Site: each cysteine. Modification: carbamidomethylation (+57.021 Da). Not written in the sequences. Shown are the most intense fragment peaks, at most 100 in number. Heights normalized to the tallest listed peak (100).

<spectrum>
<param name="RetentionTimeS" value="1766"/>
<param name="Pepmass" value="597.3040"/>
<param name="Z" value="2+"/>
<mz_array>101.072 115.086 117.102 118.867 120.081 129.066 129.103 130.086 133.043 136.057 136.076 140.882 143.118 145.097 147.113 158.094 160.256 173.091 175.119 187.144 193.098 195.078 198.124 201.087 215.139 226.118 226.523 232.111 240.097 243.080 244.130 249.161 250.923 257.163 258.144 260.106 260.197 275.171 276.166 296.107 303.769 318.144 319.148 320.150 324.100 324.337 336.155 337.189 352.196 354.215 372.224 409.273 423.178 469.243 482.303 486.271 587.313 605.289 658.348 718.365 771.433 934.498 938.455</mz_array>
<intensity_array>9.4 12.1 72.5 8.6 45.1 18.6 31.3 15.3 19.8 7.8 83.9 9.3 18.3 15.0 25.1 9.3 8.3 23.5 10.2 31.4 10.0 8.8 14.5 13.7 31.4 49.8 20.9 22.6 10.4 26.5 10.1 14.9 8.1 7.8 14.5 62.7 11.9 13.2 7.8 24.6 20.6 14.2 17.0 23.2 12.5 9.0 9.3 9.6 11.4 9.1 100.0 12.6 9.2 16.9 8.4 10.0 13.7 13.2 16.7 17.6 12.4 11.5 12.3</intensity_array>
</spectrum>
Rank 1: VCYLATNPQK (confident)
PTMs: only the fixed ones
Theoretical neutral mass: 1192.5910 Da
Error: +2.0 ppm
Intensity explained: 40%
Bond coverage: 8 of 9
From protein: Actin-related protein 1 (Arp1, P45889)
Residues: 221-230
Taxon: Drosophila melanogaster
Residues whose order the peaks leave open: V1-C2
Peaks accounted for:
mz,ion
101.07,immonium Q
129.10,y1-H2O
130.09,y1-NH3
133.04,immonium C(cam)
136.08,immonium Y
147.11,y1
232.11,a2
257.16,y2-H2O
258.14,y2-NH3
260.11,b2
275.17,y2
354.22,y3-H2O
372.22,y3
469.24,y4-NH3
486.27,y4
587.31,y5
658.35,y6
771.43,y7
934.50,y8

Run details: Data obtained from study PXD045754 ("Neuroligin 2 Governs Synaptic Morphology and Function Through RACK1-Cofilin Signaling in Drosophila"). Taxonomy: Drosophila melanogaster. Digestion of the proteins employed trypsin. Instrument = Q Exactive; fragmentation = HCD.